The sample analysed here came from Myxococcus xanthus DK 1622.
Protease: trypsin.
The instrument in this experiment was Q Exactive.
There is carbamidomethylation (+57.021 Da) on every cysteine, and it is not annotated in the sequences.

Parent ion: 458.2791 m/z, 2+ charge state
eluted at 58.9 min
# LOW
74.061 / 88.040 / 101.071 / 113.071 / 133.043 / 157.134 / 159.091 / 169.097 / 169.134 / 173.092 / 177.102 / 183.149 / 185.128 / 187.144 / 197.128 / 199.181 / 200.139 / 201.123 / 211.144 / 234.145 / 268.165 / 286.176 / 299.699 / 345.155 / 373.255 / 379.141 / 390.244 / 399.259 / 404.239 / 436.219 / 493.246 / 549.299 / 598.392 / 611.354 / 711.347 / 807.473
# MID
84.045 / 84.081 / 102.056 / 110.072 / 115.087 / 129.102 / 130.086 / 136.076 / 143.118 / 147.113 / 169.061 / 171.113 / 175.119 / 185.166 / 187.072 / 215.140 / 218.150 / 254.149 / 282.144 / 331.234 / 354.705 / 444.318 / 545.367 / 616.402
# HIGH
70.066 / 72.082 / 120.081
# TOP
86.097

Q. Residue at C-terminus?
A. Lysine, K.

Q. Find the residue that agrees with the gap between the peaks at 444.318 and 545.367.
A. Here the gap is 101.049, a match for threonine (T) with its residue mass of 101.048.

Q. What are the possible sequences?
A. EGLATLLAK
Probability: 99%

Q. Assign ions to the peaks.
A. immonium T at 74.061, immonium E-H2O at 84.045, immonium K-NH3 at 84.081, immonium L/I at 86.097, a1 at 102.056, y1-H2O at 129.102, y1-NH3 at 130.086, y1 at 147.113, b2-H2O at 169.061, b2 at 187.072, y2-H2O at 200.139, y2-NH3 at 201.123, y2 at 218.150, int(LAT-H2O) at 268.165, b3-H2O at 282.144, int(LAT) at 286.176, y6-H2O 2+ at 299.699, y3 at 331.234, int(LATL) at 399.259, y4 at 444.318, y5 at 545.367, y6-H2O at 598.392, y6 at 616.402

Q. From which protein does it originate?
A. GTPase HflX (hflX, Q1DCL0), residues 525 to 533.

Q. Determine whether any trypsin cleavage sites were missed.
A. Missed cleavages: none.